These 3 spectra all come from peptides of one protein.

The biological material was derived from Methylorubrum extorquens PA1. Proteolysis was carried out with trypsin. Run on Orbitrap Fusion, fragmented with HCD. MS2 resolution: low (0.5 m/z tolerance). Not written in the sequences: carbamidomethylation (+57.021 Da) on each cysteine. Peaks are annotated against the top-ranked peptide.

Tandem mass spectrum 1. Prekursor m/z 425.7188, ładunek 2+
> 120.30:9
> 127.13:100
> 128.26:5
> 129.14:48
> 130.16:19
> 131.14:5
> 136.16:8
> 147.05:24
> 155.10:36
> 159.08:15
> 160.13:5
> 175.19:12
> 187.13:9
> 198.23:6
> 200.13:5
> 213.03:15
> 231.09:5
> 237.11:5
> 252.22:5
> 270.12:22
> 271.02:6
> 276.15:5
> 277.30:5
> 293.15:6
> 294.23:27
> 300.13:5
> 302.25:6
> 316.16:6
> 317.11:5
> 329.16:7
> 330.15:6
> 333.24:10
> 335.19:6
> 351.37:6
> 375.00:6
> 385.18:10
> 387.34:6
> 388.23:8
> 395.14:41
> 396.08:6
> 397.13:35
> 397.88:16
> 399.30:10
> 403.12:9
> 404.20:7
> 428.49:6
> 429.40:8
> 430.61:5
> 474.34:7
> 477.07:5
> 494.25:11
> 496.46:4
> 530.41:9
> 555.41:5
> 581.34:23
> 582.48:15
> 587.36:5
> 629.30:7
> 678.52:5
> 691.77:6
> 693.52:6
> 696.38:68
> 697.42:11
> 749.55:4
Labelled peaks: y1 +K = 147.05, y2 +F = 294.23, y3 +T = 395.14, y4 +V = 494.25, y5 +S = 581.34, y6 +D = 696.38, y7 2+ +P = 397.13, b2 +GP = 155.10, b3 +D = 270.12, y1-H2O = 129.14, y2-H2O = 276.15, a2 = 127.13, a4 = 329.16, y3 13C = 396.08, y6 13C = 697.42
Likeliest peptide: GPDSVTFK 99%

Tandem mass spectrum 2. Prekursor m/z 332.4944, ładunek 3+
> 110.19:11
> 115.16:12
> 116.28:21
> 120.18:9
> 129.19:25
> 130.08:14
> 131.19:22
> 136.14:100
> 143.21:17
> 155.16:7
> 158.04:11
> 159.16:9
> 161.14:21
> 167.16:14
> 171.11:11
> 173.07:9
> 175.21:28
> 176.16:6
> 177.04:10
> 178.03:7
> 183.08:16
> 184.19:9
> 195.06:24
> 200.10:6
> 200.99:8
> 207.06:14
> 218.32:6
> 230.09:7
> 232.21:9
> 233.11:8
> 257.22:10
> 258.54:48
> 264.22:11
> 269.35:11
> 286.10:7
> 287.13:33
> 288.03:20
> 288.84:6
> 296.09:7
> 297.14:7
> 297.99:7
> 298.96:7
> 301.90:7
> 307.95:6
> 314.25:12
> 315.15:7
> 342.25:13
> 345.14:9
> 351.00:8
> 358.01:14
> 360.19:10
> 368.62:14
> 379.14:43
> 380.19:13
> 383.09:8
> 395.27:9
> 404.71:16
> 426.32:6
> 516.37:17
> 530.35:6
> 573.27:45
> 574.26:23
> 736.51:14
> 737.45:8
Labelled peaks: y1 +R = 175.21, y3 +FG = 379.14, y4 +H = 516.37, y4 2+ = 258.54, y5 +G = 573.27, y5 2+ = 287.13, y6 +Y = 736.51, b7 2+ = 383.09, b2-H2O = 171.11, a2 = 161.14, y2 or a3 = 232.21, Imm-H = 110.19, Imm-F = 120.18, Imm-Y = 136.14, y3 13C = 380.19, y6 13C = 737.45
Likeliest peptide: TSAYGHFGR 99%

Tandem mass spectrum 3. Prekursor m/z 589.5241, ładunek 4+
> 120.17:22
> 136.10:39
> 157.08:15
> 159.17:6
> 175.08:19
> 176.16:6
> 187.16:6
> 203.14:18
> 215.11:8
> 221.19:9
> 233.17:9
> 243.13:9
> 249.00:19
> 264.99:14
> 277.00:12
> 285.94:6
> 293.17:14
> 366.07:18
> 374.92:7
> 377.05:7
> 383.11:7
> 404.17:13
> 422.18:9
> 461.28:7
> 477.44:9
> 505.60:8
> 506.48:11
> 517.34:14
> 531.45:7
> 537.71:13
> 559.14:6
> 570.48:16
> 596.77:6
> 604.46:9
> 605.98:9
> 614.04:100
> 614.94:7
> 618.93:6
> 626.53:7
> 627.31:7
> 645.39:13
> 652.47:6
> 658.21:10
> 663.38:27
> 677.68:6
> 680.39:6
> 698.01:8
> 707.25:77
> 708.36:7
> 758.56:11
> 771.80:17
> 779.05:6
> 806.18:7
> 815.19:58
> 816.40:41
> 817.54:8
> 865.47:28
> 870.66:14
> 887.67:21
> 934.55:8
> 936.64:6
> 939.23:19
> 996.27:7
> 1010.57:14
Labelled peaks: y1 +R = 175.08, y3 +SD = 377.05, y5 +KV = 604.46, y7 +PD = 816.40, y8 2+ +H = 477.44, y9 +G = 1010.57, y10 2+ +E = 570.48, y11 2+ +S = 614.04, y12 2+ +V = 663.38, y13 2+ +S = 707.25, y14 2+ +E = 771.80, y15 2+ +S = 815.19, y16 2+ +T = 865.47, y17 2+ +F = 939.23, b2 +SD = 203.14, b3 +Y = 366.07, y1-H2O = 157.08, b4-H2O = 461.28, Imm-F = 120.17, Imm-Y = 136.10, y7 13C = 817.54
Likeliest peptide: SDYLFTSESVSEGHPDKVSDR 99%

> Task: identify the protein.
S-adenosylmethionine synthase (metK, A9W731).

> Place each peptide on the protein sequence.
SDYLFTSESVSEGHPDKVSDR (4-24), GPDSVTFK (61-68), TSAYGHFGR (360-368).

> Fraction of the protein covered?
38 out of 391 residues (10%).